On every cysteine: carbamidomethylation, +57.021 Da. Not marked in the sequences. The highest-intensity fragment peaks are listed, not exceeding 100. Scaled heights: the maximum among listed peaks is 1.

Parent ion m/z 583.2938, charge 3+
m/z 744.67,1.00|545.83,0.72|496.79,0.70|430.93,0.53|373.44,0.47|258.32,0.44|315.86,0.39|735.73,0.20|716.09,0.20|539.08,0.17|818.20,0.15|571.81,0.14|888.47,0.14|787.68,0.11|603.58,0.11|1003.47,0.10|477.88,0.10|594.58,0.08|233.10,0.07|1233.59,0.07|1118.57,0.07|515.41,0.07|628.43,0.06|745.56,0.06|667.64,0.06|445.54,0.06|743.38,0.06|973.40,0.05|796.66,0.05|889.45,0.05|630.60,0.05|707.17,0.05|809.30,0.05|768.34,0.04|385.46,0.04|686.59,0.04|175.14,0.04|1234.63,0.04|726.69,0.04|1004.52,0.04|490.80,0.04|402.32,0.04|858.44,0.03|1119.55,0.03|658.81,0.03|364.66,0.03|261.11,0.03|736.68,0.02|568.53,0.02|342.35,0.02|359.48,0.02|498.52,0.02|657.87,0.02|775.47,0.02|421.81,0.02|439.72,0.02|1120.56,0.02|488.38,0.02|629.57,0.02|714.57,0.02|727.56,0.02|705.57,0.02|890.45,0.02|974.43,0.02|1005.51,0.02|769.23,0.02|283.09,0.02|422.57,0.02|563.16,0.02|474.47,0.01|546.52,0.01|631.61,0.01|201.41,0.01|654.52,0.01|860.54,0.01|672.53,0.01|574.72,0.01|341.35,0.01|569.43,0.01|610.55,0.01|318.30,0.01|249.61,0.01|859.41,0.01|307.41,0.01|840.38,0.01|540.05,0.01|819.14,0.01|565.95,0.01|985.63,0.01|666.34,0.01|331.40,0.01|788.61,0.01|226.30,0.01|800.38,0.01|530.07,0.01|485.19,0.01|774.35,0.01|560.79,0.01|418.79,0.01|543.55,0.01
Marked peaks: {"175.14": "y1", "258.32": "y4^2+", "261.11": "b2", "315.86": "y5^2+", "373.44": "y6^2+", "402.32": "y3", "430.93": "y7^2+", "477.88": "y12^3+", "496.79": "y13^3+", "515.41": "y4", "539.08": "y9^2+", "545.83": "y14^3+", "594.58": "y10-18^2+", "603.58": "y10^2+", "716.09": "y12^2+", "735.73": "y13-18^2+ or y13-17^2+", "744.67": "y13^2+", "787.68": "b14^2+", "818.20": "y14^2+", "888.47": "b8", "889.45": "b8 13C", "1003.47": "b9", "1004.52": "b9 13C", "1118.57": "b10", "1119.55": "b10 13C", "1233.59": "b11", "1234.63": "b11 13C"}
Peptide call: IFGPKETDDDDIARR
ID confidence: near certain, 99%
Runners-up: none in contention
Modifications: none
Chemical formula: C74H118N22O27
Calculated monoisotopic mass: 1746.8537 Da
Mass error: +3.4 ppm
Bond coverage: 11 of 14
Protein: BON domain-containing protein (E0H31_09495, A0A8G2J230)
Location: 70-84
Species: Rhizobium leguminosarum
Order not shown by the fragments: P4-K5, T7-D8, A13-R14

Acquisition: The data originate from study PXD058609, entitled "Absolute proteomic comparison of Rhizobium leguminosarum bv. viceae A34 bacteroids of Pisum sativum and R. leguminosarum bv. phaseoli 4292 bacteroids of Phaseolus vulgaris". Sample conditions: material: root nodule bacteroids. The digesting enzyme was trypsin. The instrument in this experiment was LTQ Orbitrap; ions were fragmented by CID. MS2 resolution: low (0.5 m/z tolerance).